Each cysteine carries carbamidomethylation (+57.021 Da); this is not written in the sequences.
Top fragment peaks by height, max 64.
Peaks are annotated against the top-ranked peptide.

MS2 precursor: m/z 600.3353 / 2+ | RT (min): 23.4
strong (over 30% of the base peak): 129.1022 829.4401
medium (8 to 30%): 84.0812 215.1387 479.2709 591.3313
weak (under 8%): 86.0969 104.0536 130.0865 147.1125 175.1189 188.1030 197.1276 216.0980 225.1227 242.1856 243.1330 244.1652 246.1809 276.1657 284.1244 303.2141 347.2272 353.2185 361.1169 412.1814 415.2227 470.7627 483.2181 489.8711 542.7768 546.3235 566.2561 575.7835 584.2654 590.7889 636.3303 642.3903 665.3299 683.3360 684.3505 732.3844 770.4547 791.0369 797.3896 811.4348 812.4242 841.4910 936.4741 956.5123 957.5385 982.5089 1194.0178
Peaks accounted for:
147.1125  y1 +K
246.1809  y2 +V
347.2272  y3 +T
546.3235  y5 +QA
732.3844  y7 +GE
829.4401  y8 +P
415.2227  y8²⁺
957.5385  y9 +K
479.2709  y9²⁺
243.1330  b2 +EL
129.1022  y1-H2O
130.0865  y1-NH3
811.4348  y8-H2O
470.7627  y9-NH3²⁺
225.1227  b2-H2O
353.2185  b3-H2O
636.3303  b6-H2O
936.4741  b9-H2O
215.1387  a2
591.3313  precursor-H2O²⁺
242.1856  int LK
284.1244  int PGE
412.1814  int PGEQ
483.2181  int PGEQA
584.2654  int PGEQAT
84.0812  imm(K-NH3)
86.0969  imm(L/I)
Rank 1: ELKPGEQATVK
Est. probability: 99%
Mods: none
Chemical formula: C52H90N14O18
Bonds covered: 7 of 10
Organism: Bacillus atrophaeus
Measured neutral mass: 1198.656 Da
Likely co-fragmented peptide: MNDAQPLEKR (2+), giving y1 175.1189, y2 303.2141, b3 361.1169, y5 642.3903, y6 770.4547, y7 841.4910, y8 956.5123

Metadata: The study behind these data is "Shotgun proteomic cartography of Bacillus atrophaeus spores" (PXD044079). Sample organism: Bacillus atrophaeus ATCC 9372. The proteins had been digested by trypsin. Instrument: Q Exactive HF.